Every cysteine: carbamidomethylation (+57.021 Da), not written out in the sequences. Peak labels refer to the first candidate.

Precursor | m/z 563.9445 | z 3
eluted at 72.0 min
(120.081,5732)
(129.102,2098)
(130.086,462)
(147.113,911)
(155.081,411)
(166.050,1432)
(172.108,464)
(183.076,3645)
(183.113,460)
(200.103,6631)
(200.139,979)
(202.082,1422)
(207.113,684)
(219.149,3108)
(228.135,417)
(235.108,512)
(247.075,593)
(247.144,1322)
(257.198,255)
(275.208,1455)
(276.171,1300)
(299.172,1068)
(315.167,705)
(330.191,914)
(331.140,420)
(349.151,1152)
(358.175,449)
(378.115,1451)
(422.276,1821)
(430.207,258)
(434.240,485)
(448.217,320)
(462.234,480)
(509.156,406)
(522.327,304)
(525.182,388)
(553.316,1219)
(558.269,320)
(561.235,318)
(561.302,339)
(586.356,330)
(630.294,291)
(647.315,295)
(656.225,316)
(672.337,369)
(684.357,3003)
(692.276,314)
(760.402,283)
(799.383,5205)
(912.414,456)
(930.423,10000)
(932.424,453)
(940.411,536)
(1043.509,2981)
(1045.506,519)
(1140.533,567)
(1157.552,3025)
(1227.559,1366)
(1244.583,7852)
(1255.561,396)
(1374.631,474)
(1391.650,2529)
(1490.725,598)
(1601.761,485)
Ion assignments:
imm. F 120.081
y1-H2O 129.102
y1-NH3 130.086
y1 147.113
a2 172.108
b2-NH3 183.076
b2 200.103
internal QV-CO 200.139
internal SN 202.082
internal FS-CO 207.113
internal VF-CO 219.149
internal QV 228.135
internal FS 235.108
internal MD 247.075
internal VF 247.144
y2-H2O 257.198
y2 275.208
internal FK 276.171
b3 299.172
internal SNI 315.167
internal FSN-H2O 331.140
internal FSN 349.151
internal MDM 378.115
y3 422.276
internal VFSN 448.217
internal QVFS 462.234
internal MDMM 509.156
internal DMMF 525.182
y4 553.316
parent-NH3 3+ 558.269
b6-NH3 630.294
b6 647.315
y5 684.357
b7 760.402
y6 799.383
y7-H2O 912.414
y7 930.423
y8 1043.509
y9-NH3 1140.533
y9 1157.552
y10-NH3 1227.559
y10 1244.583
y11-NH3 1374.631
y11 1391.650
y12 1490.725
y13-NH3 1601.761
Candidate peptides: {"AQVFSNIMDMMFKK": "99%"}
PTMs: none | Calculated mass: 1688.8088 Da | Precursor error: +1.7 ppm | Cleavages seen: 12 of 13 | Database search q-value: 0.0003 | Residues whose order the peaks leave open: A1-Q2

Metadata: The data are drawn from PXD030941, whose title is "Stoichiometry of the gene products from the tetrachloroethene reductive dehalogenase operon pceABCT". Protein digestion was performed with trypsin. Acquired on Orbitrap Exploris 480.